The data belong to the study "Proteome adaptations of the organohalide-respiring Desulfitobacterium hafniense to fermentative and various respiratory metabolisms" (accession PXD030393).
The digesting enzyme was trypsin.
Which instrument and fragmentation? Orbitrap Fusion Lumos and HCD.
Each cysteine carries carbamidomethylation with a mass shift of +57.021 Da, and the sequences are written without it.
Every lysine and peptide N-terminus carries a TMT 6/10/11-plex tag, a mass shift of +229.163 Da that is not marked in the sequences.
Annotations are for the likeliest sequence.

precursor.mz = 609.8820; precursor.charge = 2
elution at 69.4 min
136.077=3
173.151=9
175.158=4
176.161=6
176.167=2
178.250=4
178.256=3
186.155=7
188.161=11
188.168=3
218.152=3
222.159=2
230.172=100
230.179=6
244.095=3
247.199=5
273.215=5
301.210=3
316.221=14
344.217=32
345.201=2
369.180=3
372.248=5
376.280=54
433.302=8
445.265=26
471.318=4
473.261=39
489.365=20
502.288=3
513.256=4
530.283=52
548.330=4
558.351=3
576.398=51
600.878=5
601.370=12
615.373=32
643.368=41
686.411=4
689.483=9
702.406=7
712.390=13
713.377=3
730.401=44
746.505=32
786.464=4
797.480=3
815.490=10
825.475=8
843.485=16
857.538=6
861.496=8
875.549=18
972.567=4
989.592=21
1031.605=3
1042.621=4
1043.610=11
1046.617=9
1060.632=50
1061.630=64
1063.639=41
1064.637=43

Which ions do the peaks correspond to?
  376.280 y1 +K
  489.365 y2 +I
  576.398 y3 +S
  689.483 y4 +I
  746.505 y5 +G
  875.549 y6 +E
  344.217 b1 +N
  473.261 b2 +E
  530.283 b3 +G
  643.368 b4 +I
  730.401 b5 +S
  843.485 b6 +I
  857.538 y6-H2O
  513.256 b3-NH3
  712.390 b5-H2O
  713.377 b5-NH3
  825.475 b6-H2O
  316.221 a1
  445.265 a2
  502.288 a3
  615.373 a4
  702.406 a5
  815.490 a6
  600.878 prec-H2O 2+
  601.370 prec-NH3 2+
  230.172 cleaved tag

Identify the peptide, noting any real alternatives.
NEGISIK (very high, 99%)

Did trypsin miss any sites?
Missed sites: 0.

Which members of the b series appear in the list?
b1, b2, b3, b4, b5 and b6.

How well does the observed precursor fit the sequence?
The m/z should be 609.8765 in theory, so the error is +8.9 ppm.

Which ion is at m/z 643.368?
m/z 643.368 is b4: the first 4 residues (NEGI), charge 1+.